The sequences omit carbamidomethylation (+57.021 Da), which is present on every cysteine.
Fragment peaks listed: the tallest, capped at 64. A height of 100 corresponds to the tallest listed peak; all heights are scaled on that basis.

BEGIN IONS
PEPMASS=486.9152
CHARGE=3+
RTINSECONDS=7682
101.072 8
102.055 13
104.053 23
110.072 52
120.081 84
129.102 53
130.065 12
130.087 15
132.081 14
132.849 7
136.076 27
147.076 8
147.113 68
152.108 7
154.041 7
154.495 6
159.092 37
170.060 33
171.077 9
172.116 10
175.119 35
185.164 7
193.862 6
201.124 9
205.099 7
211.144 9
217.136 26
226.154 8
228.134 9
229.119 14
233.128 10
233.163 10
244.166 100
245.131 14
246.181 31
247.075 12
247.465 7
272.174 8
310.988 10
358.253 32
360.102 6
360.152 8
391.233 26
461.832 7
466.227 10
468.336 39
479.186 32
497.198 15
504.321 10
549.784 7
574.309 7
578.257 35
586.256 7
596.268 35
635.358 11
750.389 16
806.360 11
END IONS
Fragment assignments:
ion	m/z
y1+	147.113
y2+	244.166
y3+	391.233
y4+	504.321
y5+	635.358
y6+	750.389
b4+	497.198
b5+	596.268
y1-H2O+	129.102
y1-NH3+	130.087
y2-H2O+	226.154
b4-H2O+	479.186
b5-H2O+	578.257
b7-H2O+	806.360
a1+	102.055
EV-CO internal	201.124
ML-CO internal	217.136
EV internal	229.119
ML internal	245.131
DM internal	247.075
imm. M	104.053
imm. H	110.072
imm. F	120.081
Ranking: {"ETHEVLDMLFPK": "near certain"}
Molecular formula: C66H103N15O20S | Intensity explained: 60% | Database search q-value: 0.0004 | Species: Homo sapiens | Order not shown by the fragments: E1-E4

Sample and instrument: The origin of the sample is Homo sapiens. Experimental condition: material: tumor tissue; clinical group: adamantinomatous craniopharyngioma. The protease here was trypsin. Tandem mass spectra were obtained on Q Exactive Plus by means of HCD fragmentation.